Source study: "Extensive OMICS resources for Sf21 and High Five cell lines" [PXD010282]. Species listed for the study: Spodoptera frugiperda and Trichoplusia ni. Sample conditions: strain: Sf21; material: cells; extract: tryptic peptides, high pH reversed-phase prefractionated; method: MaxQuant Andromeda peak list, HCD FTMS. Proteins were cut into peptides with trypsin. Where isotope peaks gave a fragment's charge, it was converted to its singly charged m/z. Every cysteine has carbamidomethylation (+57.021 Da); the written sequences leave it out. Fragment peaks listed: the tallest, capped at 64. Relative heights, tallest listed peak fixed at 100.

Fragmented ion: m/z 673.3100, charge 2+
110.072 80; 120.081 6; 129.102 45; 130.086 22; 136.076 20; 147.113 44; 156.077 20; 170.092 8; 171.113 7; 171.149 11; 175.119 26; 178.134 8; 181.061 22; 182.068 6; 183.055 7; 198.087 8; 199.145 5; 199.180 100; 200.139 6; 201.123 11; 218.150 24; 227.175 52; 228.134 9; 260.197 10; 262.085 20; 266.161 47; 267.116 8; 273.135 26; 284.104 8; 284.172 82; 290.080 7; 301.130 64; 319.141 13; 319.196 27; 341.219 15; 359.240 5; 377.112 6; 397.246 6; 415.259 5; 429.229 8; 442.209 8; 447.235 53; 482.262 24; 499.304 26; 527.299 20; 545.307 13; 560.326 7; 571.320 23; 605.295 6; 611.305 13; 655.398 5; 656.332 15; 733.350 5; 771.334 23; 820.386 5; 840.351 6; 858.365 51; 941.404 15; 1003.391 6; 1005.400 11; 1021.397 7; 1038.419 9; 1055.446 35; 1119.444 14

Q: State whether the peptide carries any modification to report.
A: Yep: oxidation on M4.

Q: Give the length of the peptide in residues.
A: Peptide length = 11 residues.

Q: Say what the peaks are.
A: 147.113 -> y1 | 218.150 -> y2 | 319.196 -> y3 | 482.262 -> y4 | 611.305 -> y5 | 771.334 -> y6 | 858.365 -> y7 | 1005.400 -> y8 | 1119.444 -> y9 | 227.175 -> b2 | 341.219 -> b3 | 129.102 -> y1-H2O | 130.086 -> y1-NH3 | 200.139 -> y2-H2O | 201.123 -> y2-NH3 | 840.351 -> y7-H2O | 941.404 -> y8-CH4SO | 1055.446 -> y9-CH4SO | 199.180 -> a2 | 377.112 -> SCE internal | 136.076 -> imm. Y

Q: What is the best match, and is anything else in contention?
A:
- LLNM(ox)SCEYTAK, probability 99%

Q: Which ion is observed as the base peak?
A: The peak at m/z 199.180 is the ion a2, which here means the first 2 residues (LL), charge 1+, minus CO.

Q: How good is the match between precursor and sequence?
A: m/z (calc) = 673.3100; error = +0.1 ppm.